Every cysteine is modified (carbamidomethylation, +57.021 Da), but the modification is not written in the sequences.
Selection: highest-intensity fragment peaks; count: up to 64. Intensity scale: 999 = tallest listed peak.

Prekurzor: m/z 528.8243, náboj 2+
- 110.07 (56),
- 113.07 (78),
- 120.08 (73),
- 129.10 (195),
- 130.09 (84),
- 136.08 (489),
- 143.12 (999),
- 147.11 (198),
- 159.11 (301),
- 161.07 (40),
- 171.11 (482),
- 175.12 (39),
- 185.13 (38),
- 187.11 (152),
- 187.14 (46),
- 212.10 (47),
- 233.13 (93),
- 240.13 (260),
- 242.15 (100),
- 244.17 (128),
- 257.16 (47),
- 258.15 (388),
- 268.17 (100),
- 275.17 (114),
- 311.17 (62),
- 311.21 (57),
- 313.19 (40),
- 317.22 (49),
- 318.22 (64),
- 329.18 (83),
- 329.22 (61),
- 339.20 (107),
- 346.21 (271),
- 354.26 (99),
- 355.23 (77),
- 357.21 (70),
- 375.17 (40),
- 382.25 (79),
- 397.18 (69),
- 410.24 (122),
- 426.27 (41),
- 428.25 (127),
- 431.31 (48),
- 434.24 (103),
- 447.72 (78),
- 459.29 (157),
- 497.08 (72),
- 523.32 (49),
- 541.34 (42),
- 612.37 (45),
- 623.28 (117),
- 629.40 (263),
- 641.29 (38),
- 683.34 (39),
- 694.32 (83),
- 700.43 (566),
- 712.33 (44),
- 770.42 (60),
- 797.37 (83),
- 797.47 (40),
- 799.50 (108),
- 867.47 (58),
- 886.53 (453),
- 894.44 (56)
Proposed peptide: AVSVAVAIAQK
Posterior probability: 99%
Chemical formula: C47H85N13O14
Calculated mass: 1055.6339 Da
Error: +0.1 ppm
Intensity explained: 68%
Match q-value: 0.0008
Measured neutral mass: 1055.634 Da
Assigned peaks:
129.10 y1-H2O
130.09 y1-NH3
143.12 a2
147.11 y1
159.11 int(VS-CO)
171.11 b2
185.13 int(AI)
187.11 int(VS)
240.13 b3-H2O
242.15 int(AVA)
257.16 y2-H2O
258.15 b3
275.17 y2
313.19 int(IAQ)
329.18 y3-NH3
329.22 a4
339.20 b4-H2O
346.21 y3
355.23 int(AVAI)
357.21 b4
410.24 b5-H2O
428.25 b5
459.29 y4
612.37 y6-NH3
629.40 y6
700.43 y7
799.50 y8
886.53 y9

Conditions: Enzyme: trypsin. Fragmentation: HCD; instrument: Orbitrap Exploris 480.